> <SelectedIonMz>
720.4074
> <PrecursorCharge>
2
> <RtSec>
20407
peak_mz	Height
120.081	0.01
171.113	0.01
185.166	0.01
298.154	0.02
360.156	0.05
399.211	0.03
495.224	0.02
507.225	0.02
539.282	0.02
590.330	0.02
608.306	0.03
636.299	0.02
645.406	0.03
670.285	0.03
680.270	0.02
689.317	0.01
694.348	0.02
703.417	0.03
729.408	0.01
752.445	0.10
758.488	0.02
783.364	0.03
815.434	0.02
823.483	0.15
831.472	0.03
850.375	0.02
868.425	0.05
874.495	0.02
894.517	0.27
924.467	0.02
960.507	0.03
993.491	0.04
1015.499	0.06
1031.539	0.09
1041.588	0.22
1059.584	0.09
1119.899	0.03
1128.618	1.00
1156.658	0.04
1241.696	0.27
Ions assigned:
m/z 752.45: y6
m/z 823.48: y7 +A
m/z 894.52: y8 +A
m/z 1041.59: y9 +F
m/z 1128.62: y10 +S
m/z 1241.70: y11 +I
m/z 171.11: a2
m/z 120.08: imm F
Sequence: TPISFAAGILFFR
Match probability: 0.99
Theoretical neutral mass: 1438.7973 Da
Precursor mass error: +2.1 ppm
Backbone bonds with an ion: 6 of 12
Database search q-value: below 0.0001
Neutral mass: 1438.800 Da

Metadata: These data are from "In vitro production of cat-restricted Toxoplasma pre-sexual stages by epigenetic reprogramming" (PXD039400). Organisms in this study: Homo sapiens and Toxoplasma gondii RH. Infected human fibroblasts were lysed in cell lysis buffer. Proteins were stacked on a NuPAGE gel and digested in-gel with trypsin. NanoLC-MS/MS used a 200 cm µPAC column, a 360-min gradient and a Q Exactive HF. The proteins had been digested by trypsin. The peptides were measured on Q Exactive HF.